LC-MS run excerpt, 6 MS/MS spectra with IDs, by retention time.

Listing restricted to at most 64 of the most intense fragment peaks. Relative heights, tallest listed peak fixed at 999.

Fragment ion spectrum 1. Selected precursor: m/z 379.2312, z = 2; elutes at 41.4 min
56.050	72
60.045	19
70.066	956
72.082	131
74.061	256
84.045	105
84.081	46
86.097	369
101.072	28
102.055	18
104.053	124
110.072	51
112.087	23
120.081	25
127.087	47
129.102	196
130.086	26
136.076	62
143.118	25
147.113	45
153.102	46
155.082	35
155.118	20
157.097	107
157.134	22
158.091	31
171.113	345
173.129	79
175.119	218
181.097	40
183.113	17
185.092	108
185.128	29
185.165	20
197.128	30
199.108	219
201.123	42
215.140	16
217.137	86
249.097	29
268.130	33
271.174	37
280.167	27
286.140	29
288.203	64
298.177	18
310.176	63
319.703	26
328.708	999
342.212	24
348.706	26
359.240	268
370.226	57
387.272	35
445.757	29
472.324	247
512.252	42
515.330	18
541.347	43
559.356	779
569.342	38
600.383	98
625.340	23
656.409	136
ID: TPSLALR [0.99]
Ions assigned:
60.05	Imm-S
70.07	Imm-P
74.06	a1
86.10	Imm-L/I
112.09	Imm-R-NH3
157.10	int. PS-CO
157.13	int. LA-CO
158.09	y1-NH3
171.11	a2
173.13	int. SL-CO
175.12	y1
181.10	b2-H2O
183.11	int. SL-H2O
185.09	int. PS
185.13	int. LA
199.11	b2
201.12	int. SL
268.13	b3-H2O
271.17	y2-NH3
280.17	int. PSL-H2O
286.14	b3
288.20	y2
298.18	int. PSL
319.70	y6-H2O++
328.71	y6++
342.21	y3-NH3
359.24	y3
370.23	p-H2O++
472.32	y4
541.35	y5-H2O
559.36	y5
656.41	y6

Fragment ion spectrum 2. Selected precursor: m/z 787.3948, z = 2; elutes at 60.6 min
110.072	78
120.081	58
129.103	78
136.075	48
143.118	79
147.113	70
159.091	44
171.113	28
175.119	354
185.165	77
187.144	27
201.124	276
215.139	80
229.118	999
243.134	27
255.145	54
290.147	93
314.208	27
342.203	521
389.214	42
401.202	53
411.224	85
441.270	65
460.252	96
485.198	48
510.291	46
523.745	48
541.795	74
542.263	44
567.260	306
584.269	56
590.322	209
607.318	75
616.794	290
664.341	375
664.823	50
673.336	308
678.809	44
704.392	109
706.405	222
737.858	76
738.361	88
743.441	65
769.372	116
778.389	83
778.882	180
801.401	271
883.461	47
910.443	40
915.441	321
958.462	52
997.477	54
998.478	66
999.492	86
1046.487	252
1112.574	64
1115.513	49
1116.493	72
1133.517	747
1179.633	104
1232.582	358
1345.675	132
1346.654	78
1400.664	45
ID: VEIVSMNHGFAVDR [0.99]
Ions assigned:
110.07	Imm-H
120.08	Imm-F
143.12	int. AV-CO
171.11	int. AV
175.12	y1
201.12	a2
215.14	int. EI-CO
229.12	b2
243.13	int. EI
290.15	y2
314.21	a3
342.20	b3
389.21	y3
401.20	y7++
441.27	b4
460.25	y4
510.29	b5-H2O
523.75	y9++
567.26	y10++
607.32	y5
616.79	y11++
664.34	y6
664.82	y12-NH3++
673.34	y12++
737.86	y13++
738.36	y13++ isotope
778.39	p-H2O++
778.88	p-NH3++
801.40	y7
910.44	b8
915.44	y8
1046.49	y9
1115.51	y10-H2O
1116.49	y10-NH3
1133.52	y10
1232.58	y11
1345.68	y12

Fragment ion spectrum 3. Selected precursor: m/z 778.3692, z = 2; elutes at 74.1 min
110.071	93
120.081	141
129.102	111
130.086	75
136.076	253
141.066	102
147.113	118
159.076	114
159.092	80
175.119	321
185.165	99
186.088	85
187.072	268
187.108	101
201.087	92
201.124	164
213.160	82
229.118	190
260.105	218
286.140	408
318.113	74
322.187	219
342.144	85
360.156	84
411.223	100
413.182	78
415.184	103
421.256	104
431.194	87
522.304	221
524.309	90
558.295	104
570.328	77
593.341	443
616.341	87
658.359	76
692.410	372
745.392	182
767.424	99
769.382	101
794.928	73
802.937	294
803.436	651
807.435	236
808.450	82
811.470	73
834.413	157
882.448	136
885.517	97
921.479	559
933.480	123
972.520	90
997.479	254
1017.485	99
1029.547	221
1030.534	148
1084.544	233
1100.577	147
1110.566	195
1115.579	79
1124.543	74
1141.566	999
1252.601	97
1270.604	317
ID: ADVEGYNDVATVFR [0.99]
Ions assigned:
120.08	Imm-F
136.08	Imm-Y
159.08	a2
175.12	y1
187.07	b2
201.12	int. TV
229.12	int. VE
286.14	b3
322.19	y2
415.18	b4
421.26	y3
522.30	y4
593.34	y5
692.41	y6
807.44	y7
921.48	y8
1084.54	y9
1124.54	y10-NH3
1141.57	y10
1252.60	y11-H2O
1270.60	y11

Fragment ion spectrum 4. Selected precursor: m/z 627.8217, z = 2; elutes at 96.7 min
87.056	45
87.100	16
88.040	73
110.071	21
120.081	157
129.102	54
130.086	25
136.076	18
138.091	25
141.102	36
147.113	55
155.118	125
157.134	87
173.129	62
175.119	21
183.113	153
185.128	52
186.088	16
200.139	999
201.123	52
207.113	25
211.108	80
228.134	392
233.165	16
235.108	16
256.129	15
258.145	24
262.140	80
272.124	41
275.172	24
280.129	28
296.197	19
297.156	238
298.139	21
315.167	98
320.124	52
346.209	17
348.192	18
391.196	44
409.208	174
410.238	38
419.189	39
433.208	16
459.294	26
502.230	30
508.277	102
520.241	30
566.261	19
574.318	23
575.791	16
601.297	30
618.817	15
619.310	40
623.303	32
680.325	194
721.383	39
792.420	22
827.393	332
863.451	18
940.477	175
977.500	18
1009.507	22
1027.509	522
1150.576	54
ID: NLSLFGDVFDK [0.99]
Ions assigned:
87.06	a1
88.04	Imm-D
120.08	Imm-F
129.10	y1-H2O
130.09	y1-NH3
147.11	y1
173.13	int. LS-CO
183.11	int. LS-H2O
200.14	a2
201.12	int. LS
211.11	b2-NH3
228.13	b2
262.14	y2
272.12	int. GDV
297.16	b3-H2O
298.14	b3-NH3
315.17	b3
320.12	int. FGD
348.19	int. SLF
391.20	y3-H2O
409.21	y3
410.24	b4-H2O
433.21	int. LFGD
508.28	y4
618.82	p-H2O++
619.31	p-NH3++
623.30	y5
680.33	y6
827.39	y7
940.48	y8
1009.51	y9-H2O
1027.51	y9

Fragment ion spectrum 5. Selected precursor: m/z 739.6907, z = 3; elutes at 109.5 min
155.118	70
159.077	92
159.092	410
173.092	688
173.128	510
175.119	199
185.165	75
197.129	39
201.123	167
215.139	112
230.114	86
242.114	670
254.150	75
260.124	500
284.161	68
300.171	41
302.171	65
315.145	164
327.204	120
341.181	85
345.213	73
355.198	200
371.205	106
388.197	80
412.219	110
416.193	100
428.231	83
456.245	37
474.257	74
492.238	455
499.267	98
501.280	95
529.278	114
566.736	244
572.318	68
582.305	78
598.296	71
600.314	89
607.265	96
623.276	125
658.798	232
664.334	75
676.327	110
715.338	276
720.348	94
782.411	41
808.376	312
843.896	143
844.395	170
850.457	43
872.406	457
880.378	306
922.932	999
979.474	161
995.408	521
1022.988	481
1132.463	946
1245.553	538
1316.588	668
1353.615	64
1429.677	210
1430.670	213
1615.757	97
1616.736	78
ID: TASITGAWLALHDC[Carbamidomethyl]LDWMR [0.99]
Ions assigned:
159.08	int. AS
159.09	Imm-W
173.09	b2
173.13	int. SI-CO
175.12	y1
197.13	int. IT-H2O
201.12	int. SI
215.14	int. IT
230.11	int. TGA
242.11	b3-H2O
260.12	b3
284.16	int. SIT-H2O
300.17	int. WL
302.17	int. SIT
315.15	int. GAW
355.20	b4-H2O
371.21	int. AWL
416.19	int. TGAW
428.23	int. GAWL
456.25	b5-H2O
474.26	b5
492.24	y3
566.74	y8++
607.27	y4
623.28	y9++
658.80	y10++
715.34	y11++
720.35	y5
808.38	y12++
843.90	y13++
844.40	y13++ isotope
872.41	y14++
880.38	y6
922.93	y15++
979.47	y16++
995.41	y7
1022.99	y17++
1132.46	y8
1245.55	y9
1316.59	y10
1429.68	y11
1430.67	y11 isotope
1615.76	y12

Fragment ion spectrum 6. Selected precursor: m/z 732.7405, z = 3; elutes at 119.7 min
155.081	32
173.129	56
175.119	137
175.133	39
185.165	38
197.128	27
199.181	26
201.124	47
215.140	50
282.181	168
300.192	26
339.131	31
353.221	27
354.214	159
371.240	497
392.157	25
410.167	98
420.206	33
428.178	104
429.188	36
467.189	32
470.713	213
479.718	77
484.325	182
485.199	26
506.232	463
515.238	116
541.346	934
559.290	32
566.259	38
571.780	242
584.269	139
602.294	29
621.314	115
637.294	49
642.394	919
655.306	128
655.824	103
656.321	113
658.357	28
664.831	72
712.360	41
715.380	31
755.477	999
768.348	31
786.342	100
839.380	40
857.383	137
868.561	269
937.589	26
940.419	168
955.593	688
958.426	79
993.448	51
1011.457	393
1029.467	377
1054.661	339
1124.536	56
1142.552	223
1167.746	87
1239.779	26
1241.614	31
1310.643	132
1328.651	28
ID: DGPSAGVAMATAIVSIITGIPVR [0.99]
Ions assigned:
155.08	int. GP
173.13	int. SI-CO
175.12	y1
197.13	int. PV
201.12	int. SI
215.14	int. IT
282.18	int. IVS-H2O
300.19	int. IVS
339.13	b4-H2O
354.21	y3-NH3
371.24	y3
410.17	b5-H2O
428.18	b5
467.19	b6-H2O
484.33	y4
485.20	b6
541.35	y5
566.26	b7-H2O
584.27	b7
637.29	b8-H2O
642.39	y6
655.31	b8
755.48	y7
786.34	b9
857.38	b10
868.56	y8
937.59	y9-H2O
940.42	b11-H2O
955.59	y9
958.43	b11
1011.46	b12-H2O
1029.47	b12
1054.66	y10
1124.54	b13-H2O
1142.55	b13
1167.75	y11
1241.61	b14
1310.64	b15-H2O
1328.65	b15

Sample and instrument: Sample source (organism): Methylocystis hydrogenophila. The study tests whether the type IIa methanotroph Methylocystis sp. strain SC2 can use hydrogen together with methane to raise biomass and protein yield. Cultures were grown at different CH4/O2 ratios with or without added H2, and their proteomes were compared by label-free proteomics. Experimental condition: strain: SC2; material: cells. Proteolysis: trypsin. Mass spectrometer used: Q Exactive.